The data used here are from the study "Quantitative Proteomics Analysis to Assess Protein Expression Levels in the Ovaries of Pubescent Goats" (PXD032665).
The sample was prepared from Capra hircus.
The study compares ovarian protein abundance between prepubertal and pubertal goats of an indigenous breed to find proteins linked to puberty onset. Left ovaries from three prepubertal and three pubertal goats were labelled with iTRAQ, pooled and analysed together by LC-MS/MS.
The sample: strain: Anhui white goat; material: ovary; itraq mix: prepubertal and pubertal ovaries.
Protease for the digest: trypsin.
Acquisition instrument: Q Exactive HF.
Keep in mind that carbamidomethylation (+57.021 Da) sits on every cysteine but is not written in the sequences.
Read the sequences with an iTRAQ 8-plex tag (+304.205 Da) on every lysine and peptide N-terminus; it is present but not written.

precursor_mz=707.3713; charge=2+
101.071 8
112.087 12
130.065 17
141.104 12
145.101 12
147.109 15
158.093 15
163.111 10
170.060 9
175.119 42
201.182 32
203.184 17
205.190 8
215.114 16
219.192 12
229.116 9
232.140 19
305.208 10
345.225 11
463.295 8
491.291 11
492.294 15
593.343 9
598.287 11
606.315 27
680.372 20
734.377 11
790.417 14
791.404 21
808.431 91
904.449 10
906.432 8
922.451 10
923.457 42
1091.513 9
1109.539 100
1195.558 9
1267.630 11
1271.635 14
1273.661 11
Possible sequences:
* WDQSTFLGR: 0.65
* WDQSTFIGR: 0.30
I/L variants: identical fragment masses.
Observed mass: 1412.728 Da
Peak annotations under the best match: 101.071 [imm(Q)]; 112.087 [imm(R-NH3)]; 158.093 [y(1)-NH3]; 175.119 [y(1)]; 215.114 [y(2)-NH3]; 232.140 [y(2)]; 345.225 [y(3)]; 463.295 [a(1)]; 491.291 [b(1)]; 492.294 [y(4)]; 593.343 [y(5)]; 606.315 [b(2)]; 680.372 [y(6)]; 734.377 [b(3)]; 790.417 [y(7)-H2O]; 791.404 [y(7)-NH3]; 808.431 [y(7)]; 904.449 [b(5)-H2O]; 906.432 [y(8)-NH3]; 922.451 [b(5)]; 923.457 [y(8)]